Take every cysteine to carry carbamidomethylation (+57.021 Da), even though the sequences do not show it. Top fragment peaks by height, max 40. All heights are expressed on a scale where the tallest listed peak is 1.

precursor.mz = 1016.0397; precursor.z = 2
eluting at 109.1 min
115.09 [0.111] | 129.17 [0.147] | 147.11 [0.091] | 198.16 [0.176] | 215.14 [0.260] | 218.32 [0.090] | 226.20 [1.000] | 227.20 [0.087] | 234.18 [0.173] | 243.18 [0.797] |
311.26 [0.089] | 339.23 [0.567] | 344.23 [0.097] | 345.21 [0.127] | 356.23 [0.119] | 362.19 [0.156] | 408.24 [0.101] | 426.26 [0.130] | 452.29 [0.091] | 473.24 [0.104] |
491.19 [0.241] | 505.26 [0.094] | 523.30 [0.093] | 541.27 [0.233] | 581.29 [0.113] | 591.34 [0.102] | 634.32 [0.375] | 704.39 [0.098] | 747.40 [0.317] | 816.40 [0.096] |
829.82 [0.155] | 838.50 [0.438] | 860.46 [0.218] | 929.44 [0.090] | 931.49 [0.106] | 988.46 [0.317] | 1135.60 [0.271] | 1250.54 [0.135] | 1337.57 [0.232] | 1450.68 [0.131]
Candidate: LELPQLSDFGALLE(me)EQSK (0.80) or LELPQLSDFGALLEE(me)QSK (0.10)
The peaks do not settle the modification site.
Measured neutral mass: 2030.065 Da
Matched peaks (first sequence): {"y1-18": 129.17, "y1": 147.11, "a2": 215.14, "y2": 234.18, "b2": 243.18, "y3-18": 344.23, "y3-17": 345.21, "b3": 356.23, "y3": 362.19, "y4-18": 473.24, "y4": 491.19, "b5": 581.29, "y5": 634.32, "y6": 747.40, "y15(2+)": 838.50, "y7": 860.46, "y8": 931.49, "y9": 988.46, "y10": 1135.60, "y11": 1250.54, "y12": 1337.57, "y13": 1450.68}

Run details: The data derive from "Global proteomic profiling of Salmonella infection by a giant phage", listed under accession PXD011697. Derived from Salmonella phage SPN3US. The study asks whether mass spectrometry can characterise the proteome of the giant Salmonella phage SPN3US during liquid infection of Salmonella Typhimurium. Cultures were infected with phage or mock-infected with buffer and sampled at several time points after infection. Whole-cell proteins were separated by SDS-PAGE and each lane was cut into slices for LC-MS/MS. Experimental condition: material: cells; medium: M9CA medium with glucose. The peptides come from proteins digested with trypsin. The experiment used Orbitrap Fusion Lumos as its mass spectrometer. Fragments were measured at unit resolution, so match them within 0.5 m/z.